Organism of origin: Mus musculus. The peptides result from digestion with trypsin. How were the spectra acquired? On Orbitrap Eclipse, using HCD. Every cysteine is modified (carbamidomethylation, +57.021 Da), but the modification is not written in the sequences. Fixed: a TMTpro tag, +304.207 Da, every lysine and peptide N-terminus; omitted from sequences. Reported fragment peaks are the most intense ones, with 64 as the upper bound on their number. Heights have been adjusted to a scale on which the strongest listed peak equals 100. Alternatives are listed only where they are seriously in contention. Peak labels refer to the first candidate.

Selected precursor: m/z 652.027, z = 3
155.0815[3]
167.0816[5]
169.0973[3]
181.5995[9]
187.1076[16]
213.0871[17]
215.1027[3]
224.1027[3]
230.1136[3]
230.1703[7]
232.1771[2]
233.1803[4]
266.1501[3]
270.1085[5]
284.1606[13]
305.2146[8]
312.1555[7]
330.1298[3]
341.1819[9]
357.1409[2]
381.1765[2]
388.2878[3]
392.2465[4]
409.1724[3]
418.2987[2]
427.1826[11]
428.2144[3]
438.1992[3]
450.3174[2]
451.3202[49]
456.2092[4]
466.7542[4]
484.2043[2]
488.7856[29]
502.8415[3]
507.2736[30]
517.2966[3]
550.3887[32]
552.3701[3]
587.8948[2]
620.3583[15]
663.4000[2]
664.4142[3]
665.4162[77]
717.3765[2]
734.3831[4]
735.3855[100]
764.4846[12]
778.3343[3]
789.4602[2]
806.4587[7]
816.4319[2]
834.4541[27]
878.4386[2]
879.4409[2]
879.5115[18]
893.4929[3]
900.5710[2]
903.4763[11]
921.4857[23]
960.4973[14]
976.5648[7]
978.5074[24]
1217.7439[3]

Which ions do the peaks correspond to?
735.3855	b4
665.4162	y3
451.3202	y1
550.3887	y2
507.2736	b2
488.7856	y6^2+
834.4541	b5
978.5074	b7
921.4857	b6
879.5115	y5
213.0871	int. PN[Deamidated]
187.1076	int. VS
620.3583	b3
960.4973	b7-H2O
764.4846	y4
903.4763	b6-H2O
427.1826	int. PN[Deamidated]VD
341.1819	int. VSGP
305.2146	whole tag
806.4587	a5
312.1555	int. PN[Deamidated]V
976.5648	y6
270.1085	int. GPN[Deamidated]
392.2465	b1
155.0815	int. GP
215.1027	int. DV
893.4929	a6
517.2966	y7^2+
169.0973	int. VS-H2O
330.1298	int. N[Deamidated]VD
357.1409	int. SGPN[Deamidated]
717.3765	b4-H2O

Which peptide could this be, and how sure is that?
SDIDVSGPN[Deamidated]VDVK
P(correct): 0.99
Not ruled out: none in contention

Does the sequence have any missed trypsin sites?
The peptide contains none.

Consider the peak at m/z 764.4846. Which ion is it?
It is y4 at m/z 764.4846: the last 4 residues (VDVK), charge 1+.

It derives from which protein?
AHNAK nucleoprotein (Ahnak, E9Q616), residues 903 to 915.